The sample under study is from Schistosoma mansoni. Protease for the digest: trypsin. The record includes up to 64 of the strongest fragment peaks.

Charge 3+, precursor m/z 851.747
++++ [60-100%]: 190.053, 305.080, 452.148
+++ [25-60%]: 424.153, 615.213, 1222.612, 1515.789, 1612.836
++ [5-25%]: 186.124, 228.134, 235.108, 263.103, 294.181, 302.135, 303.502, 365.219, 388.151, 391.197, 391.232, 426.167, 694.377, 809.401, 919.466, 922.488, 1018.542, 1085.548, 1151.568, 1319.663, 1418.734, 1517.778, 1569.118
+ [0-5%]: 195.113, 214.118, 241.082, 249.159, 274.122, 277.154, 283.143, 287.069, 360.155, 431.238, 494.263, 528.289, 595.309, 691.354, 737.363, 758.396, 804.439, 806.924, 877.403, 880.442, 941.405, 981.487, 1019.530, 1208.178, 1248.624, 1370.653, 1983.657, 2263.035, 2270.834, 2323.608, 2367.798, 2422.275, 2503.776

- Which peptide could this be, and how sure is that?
  #1 (ac)-M(ox)DFYINVPPPVHYLDVTEAFK: 0.90

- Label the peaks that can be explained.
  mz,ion
305.08,b2
190.05,b1
452.15,b3
1612.84,y14
1515.79,y13
424.15,a3
615.21,b4
1222.61,y10
294.18,y2
1418.73,y12
1085.55,y9
391.20,internal YIN
228.13,internal IN
922.49,y8
365.22,y3
809.40,y7
235.11,internal DF-CO
186.12,internal NV-CO
263.10,internal DF
694.38,y6
426.17,internal DFY
391.23,internal VPPP
388.15,b3-CH4SO
302.14,internal TEA
214.12,internal NV
877.40,b7-CH4SO
941.41,b7
277.15,y2-NH3
806.92,y14^2+
595.31,y5
691.35,internal PPPVHY
241.08,b2-CH4SO
528.29,internal PPPVH
195.11,internal PP
287.07,b2-H2O
494.26,y4
758.40,y13^2+
431.24,internal PPVH

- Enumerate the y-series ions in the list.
  y2, y3, y4, y5, y6, y7, y8, y9, y10, y12, y13 and y14.

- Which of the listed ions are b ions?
  b1, b2, b3, b4 and b7.

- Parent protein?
  Dipeptidyl peptidase 3 (G4VG40), residues 1 to 21.

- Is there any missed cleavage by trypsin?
  No, none.